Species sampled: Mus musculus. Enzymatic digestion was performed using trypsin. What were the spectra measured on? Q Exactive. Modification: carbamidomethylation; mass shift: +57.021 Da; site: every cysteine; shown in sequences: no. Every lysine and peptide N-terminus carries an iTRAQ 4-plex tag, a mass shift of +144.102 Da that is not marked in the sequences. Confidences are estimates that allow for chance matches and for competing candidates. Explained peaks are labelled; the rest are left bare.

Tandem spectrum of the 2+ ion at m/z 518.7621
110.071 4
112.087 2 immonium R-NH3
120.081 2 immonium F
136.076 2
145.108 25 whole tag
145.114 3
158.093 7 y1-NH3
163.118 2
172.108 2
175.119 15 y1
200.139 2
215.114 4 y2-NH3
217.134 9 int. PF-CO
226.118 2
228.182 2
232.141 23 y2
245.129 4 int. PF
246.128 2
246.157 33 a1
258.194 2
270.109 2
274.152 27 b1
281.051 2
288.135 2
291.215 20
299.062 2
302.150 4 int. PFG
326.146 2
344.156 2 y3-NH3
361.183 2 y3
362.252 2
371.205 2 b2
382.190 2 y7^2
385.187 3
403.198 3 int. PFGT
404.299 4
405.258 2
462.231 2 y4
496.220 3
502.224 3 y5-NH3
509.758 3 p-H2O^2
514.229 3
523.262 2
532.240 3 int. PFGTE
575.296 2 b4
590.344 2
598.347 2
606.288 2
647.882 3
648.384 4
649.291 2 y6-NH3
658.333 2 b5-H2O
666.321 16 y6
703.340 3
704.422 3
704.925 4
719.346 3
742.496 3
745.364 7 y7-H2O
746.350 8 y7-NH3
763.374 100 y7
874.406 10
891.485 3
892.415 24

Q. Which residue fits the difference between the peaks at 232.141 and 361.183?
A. They sit 129.042 apart, and that matches glutamate (E) (residue mass 129.043).

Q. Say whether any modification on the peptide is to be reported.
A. The answer is no.

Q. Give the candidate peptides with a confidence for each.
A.
1. EPFGTEGR (prob. 99%)

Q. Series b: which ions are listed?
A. b1, b2 and b4.

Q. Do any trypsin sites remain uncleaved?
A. Zero.

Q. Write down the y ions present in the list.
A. y1, y2, y3, y4, y6 and y7.

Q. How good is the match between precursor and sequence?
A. The theoretical value, m/z 518.7626, yields a relative error of -1.0 ppm.